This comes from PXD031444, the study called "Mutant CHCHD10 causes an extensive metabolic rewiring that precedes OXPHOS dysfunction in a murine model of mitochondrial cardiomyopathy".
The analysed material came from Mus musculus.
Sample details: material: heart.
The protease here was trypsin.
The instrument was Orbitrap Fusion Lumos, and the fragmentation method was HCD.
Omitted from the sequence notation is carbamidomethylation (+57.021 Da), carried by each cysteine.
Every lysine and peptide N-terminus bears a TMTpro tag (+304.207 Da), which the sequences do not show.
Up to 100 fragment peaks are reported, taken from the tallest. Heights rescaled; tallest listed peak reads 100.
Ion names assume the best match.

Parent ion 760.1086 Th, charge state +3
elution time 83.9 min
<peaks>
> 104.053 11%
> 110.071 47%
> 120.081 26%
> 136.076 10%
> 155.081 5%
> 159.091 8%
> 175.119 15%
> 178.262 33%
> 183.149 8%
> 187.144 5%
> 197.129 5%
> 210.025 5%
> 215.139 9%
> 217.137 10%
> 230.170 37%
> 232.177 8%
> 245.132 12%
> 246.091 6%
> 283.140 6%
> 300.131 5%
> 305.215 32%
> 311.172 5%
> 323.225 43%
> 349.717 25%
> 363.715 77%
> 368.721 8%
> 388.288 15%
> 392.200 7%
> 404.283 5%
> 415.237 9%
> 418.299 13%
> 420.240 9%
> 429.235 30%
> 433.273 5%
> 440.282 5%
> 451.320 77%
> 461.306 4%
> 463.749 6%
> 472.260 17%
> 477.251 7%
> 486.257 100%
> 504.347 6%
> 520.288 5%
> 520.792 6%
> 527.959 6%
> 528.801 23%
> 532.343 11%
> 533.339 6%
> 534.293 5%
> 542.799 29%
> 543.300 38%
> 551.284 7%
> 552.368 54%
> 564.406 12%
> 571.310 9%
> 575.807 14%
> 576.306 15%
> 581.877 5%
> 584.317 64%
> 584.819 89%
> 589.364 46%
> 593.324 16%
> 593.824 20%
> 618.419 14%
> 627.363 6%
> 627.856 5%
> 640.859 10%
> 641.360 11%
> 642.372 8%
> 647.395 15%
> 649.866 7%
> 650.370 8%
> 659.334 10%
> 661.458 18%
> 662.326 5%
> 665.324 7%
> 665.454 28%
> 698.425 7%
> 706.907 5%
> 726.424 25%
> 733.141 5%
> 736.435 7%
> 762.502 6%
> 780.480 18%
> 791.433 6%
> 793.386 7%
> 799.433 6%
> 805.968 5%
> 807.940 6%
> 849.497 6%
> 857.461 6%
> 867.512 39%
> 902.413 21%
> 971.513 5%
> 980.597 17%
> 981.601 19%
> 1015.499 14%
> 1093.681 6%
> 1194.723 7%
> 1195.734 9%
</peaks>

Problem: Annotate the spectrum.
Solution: b7 2+ at 486.257; b9-H2O 2+ isotope at 584.819; b5 2+ at 363.715; y1 at 451.320; b9-H2O 2+ at 584.317; y2 at 552.368; imm H at 110.071; b4 at 589.364; y5 at 867.512; b8 2+ isotope at 543.300; whole tag at 305.215; b6 2+ at 429.235; b8 2+ at 542.799; y3 at 665.454; b5 at 726.424; b9 2+ isotope at 593.824; y6 isotope at 981.601; y4 at 780.480; y6 at 980.597; b9 2+ at 593.324; imm M at 104.053; b10-H2O 2+ isotope at 641.360; b3 at 532.343; b10-H2O 2+ at 640.859; int. IT at 215.139; y8 isotope at 1195.734; b10 2+ isotope at 650.370; y8 at 1194.723; a5 at 698.425; b10 2+ at 649.866; b7-H2O 2+ at 477.251; y5-H2O at 849.497; b6 at 857.461; y7 at 1093.681; int. MN at 246.091; a3 at 504.347; int. IT-CO at 187.144; int. IT-H2O at 197.129; b7 at 971.513

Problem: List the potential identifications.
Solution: GGLGHMNITLLSDITK (0.99)

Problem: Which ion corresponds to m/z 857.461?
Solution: The annotation at m/z 857.461 is b6, which stands for the first 6 residues (GGLGHM), charge 1+.

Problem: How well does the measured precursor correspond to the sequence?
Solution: Using the theoretical m/z of 760.1077, one obtains an error of +1.2 ppm.

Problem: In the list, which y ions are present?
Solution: y1, y2, y3, y4, y5, y6, y7 and y8.